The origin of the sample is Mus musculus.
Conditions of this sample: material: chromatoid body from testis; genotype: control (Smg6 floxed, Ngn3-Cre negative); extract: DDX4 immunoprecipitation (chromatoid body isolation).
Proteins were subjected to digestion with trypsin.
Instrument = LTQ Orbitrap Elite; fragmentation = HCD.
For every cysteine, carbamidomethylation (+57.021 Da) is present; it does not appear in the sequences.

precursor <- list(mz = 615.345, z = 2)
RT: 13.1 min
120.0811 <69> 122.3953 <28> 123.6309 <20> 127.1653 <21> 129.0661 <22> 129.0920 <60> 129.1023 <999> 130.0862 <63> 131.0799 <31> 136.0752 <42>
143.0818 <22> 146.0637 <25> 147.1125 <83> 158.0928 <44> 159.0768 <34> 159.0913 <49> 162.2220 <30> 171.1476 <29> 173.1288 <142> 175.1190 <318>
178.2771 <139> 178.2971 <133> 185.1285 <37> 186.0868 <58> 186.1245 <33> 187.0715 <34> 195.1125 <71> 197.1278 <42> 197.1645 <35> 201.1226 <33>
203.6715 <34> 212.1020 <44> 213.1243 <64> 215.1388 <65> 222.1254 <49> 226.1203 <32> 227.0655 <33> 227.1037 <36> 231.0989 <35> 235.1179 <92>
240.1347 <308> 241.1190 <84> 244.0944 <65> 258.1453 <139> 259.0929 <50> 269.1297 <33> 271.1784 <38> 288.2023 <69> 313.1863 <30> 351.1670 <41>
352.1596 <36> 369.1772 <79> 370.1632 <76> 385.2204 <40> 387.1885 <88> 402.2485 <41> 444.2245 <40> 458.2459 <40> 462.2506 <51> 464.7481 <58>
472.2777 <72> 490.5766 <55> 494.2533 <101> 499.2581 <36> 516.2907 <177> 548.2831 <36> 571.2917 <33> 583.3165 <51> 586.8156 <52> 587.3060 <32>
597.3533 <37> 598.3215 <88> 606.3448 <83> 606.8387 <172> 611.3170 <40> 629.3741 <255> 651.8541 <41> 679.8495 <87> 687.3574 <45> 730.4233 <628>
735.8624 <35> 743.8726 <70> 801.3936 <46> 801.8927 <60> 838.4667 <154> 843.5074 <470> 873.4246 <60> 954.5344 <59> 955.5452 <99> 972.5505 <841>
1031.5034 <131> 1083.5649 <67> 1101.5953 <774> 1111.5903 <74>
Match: KEELTLNNIR
Estimated probability: 0.99
Modified residues: none
Elemental formula: C52H92N16O18
Calculated mass: 1228.6776 Da
Backbone bonds with an ion: 9 of 9
Protein match: ATP-dependent RNA helicase DDX25 (Ddx25, Q9QY15)
Organism: Mus musculus
Peaks accounted for:
* 158.0928 = y1-17
* 175.1190 = y1
* 197.1278 = int(LT-18)
* 215.1388 = int(LT)
* 231.0989 = int(EE-28)
* 240.1347 = b2-18
* 241.1190 = b2-17
* 258.1453 = b2
* 259.0929 = int(EE)
* 271.1784 = y2-17
* 288.2023 = y2
* 369.1772 = b3-18
* 370.1632 = b3-17
* 385.2204 = y3-17
* 387.1885 = b3
* 402.2485 = y3
* 516.2907 = y4
* 583.3165 = b5-18
* 606.3448 = precursor-18^2+
* 606.8387 = precursor-17^2+
* 629.3741 = y5
* 730.4233 = y6
* 843.5074 = y7
* 954.5344 = y8-18
* 972.5505 = y8
* 1101.5953 = y9